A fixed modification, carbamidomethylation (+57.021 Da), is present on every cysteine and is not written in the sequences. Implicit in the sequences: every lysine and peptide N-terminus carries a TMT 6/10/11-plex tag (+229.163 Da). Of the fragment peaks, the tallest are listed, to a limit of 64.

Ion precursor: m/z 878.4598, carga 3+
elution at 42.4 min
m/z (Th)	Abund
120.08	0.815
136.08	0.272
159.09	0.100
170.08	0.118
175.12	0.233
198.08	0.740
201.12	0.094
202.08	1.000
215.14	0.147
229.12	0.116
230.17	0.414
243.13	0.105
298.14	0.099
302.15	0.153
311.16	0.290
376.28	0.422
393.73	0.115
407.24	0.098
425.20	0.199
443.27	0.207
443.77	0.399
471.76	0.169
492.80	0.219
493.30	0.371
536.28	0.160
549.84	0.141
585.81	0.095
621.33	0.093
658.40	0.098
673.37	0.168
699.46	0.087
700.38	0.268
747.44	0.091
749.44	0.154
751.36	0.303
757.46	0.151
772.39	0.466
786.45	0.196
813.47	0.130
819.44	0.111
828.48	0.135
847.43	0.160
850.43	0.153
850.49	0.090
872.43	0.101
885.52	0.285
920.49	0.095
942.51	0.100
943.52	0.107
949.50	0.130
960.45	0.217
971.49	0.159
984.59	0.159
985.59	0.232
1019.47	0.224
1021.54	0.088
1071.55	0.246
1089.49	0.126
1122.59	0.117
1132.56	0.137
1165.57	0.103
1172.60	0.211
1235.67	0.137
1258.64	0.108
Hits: {"VAGENIEEVAFIIGDFGPEIER": "90%"}
Explained intensity: 21%; Bond coverage: 8 of 21; Source protein: Nucleotidyltransferase (EU348_19880, A0A411DSG1); Residues: 44-65; Measured neutral mass: 2632.358 Da; Stretches of unproven order: V1-N5, V9-I12, G14-D15, F16-E21
Labelled peaks: 120.08 immonium F; 175.12 y1; 230.17 intact tag; 700.38 b5; 813.47 b6; 847.43 y7; 942.51 b7; 1019.47 y9; 1071.55 b8; 1132.56 y10

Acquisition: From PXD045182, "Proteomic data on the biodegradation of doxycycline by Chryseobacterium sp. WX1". The sample comes from Chryseobacterium sp. P567. Sample details: strain: WX1; material: cells; time: 24 h; medium: doxycycline degradation medium. The protease used was trypsin. How were the spectra acquired? On Orbitrap Exploris 480, using HCD.